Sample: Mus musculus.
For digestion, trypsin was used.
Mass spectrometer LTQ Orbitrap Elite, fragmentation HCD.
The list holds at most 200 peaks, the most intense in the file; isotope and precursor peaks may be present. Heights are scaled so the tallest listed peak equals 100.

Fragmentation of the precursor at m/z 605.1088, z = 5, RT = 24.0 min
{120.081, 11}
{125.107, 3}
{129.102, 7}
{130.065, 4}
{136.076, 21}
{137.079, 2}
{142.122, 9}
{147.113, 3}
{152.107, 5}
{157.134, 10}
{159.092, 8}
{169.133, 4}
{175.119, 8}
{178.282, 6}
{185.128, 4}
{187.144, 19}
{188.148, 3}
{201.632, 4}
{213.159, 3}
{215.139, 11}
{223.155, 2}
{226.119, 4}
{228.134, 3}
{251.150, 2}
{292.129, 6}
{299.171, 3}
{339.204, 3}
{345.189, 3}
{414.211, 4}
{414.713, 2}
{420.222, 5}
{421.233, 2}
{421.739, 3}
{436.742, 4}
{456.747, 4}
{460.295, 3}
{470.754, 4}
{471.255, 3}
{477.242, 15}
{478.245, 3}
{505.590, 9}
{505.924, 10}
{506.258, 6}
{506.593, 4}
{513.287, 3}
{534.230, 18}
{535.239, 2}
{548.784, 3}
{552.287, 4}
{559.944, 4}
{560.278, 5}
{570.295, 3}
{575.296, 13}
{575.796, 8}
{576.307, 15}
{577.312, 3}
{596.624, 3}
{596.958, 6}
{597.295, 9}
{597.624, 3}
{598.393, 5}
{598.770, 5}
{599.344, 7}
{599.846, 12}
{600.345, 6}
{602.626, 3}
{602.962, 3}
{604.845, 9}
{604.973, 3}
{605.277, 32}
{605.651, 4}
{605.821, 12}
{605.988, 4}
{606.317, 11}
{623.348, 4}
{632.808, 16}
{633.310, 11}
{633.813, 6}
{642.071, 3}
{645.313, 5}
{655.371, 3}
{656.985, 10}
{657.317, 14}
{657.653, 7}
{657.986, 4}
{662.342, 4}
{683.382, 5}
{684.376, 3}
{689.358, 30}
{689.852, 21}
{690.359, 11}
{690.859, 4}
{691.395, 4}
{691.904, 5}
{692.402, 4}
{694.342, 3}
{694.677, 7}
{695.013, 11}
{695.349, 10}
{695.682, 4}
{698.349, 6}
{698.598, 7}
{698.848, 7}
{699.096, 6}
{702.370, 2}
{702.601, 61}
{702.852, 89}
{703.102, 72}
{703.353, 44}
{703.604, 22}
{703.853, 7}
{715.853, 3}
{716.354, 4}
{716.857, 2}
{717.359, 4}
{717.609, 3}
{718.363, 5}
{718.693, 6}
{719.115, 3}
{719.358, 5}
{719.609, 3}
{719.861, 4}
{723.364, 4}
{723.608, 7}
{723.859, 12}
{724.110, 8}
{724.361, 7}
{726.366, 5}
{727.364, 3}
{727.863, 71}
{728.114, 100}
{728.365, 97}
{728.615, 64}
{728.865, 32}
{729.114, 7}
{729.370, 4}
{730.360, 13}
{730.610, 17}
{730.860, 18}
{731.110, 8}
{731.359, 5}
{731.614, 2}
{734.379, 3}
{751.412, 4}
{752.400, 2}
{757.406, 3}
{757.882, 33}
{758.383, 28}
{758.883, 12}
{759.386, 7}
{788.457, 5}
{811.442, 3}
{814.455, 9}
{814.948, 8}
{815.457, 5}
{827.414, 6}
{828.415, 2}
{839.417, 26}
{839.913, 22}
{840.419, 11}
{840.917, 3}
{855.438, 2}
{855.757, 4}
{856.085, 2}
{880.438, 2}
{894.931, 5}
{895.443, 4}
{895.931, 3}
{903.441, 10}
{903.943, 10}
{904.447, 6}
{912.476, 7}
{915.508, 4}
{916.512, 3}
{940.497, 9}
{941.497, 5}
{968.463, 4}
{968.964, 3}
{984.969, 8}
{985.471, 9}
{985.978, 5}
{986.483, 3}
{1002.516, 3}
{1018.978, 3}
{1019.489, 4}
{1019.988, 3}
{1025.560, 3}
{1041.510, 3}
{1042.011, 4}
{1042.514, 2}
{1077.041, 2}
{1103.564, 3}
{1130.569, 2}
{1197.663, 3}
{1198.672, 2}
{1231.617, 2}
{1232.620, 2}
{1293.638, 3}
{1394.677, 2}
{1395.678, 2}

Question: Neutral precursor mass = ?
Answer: 3020.508 Da, found by subtracting 1.00728 from the m/z and multiplying the difference by 5.

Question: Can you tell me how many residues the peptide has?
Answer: 24 residues long.

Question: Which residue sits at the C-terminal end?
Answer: The residue is arginine (R).

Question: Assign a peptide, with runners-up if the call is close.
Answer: LTSRPQWALYQYHIDYNPLMEARR
Assignment confidence: secure, 99%
Close rivals: nothing close

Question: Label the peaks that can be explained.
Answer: 175.119 is y1 | 201.632 is y3++ | 662.342 is y5 | 436.742 is y7++ | 575.296 is y9++ | 632.808 is y10++ | 689.358 is y11++ | 757.882 is y12++ | 505.590 is y12+++ | 839.417 is y13++ | 559.944 is y13+++ | 903.441 is y14++ | 602.626 is y14+++ | 984.969 is y15++ | 656.985 is y15+++ | 1041.510 is y16++ | 694.677 is y16+++ | 1077.041 is y17++ | 718.363 is y17+++ | 215.139 is b2 | 683.382 is b6 | 940.497 is b8 | 470.754 is b8++ | 717.359 is b17+++ | 513.287 is y4-H2O | 645.313 is y5-NH3 | 757.406 is y6-H2O | 894.931 is y14-NH3++ | 187.144 is a2 | 345.189 is internal-TSR | 414.211 is internal-YHI | 759.386 is internal-PQWALY | 136.076 is imm. Y | 159.092 is imm. W | 137.079 is imm. Y M+1 | 188.148 is a2 M+1 | 471.255 is b8++ M+1 | 505.924 is y12+++ M+1 | 506.258 is y12+++ M+2 | 506.593 is y12+++ M+3 | 560.278 is y13+++ M+1 | 575.796 is y9++ M+1 | 602.962 is y14+++ M+1 | 633.310 is y10++ M+1 | 633.813 is y10++ M+2 | 657.317 is y15+++ M+1 | 657.653 is y15+++ M+2 | 657.986 is y15+++ M+3 | 695.013 is y16+++ M+1 | 695.349 is y16+++ M+2 | 695.682 is y16+++ M+3 | 718.693 is y17+++ M+1 | 758.383 is y12++ M+1 | 758.883 is y12++ M+2 | 839.913 is y13++ M+1 | 840.419 is y13++ M+2 | 840.917 is y13++ M+3 | 903.943 is y14++ M+1 | 904.447 is y14++ M+2 | 941.497 is b8 M+1 | 985.471 is y15++ M+1 | 985.978 is y15++ M+2 | 986.483 is y15++ M+3 | 1042.011 is y16++ M+1 | 1042.514 is y16++ M+2

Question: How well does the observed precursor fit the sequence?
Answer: The mass error is -0.1 ppm, as the calculated m/z is 605.1089.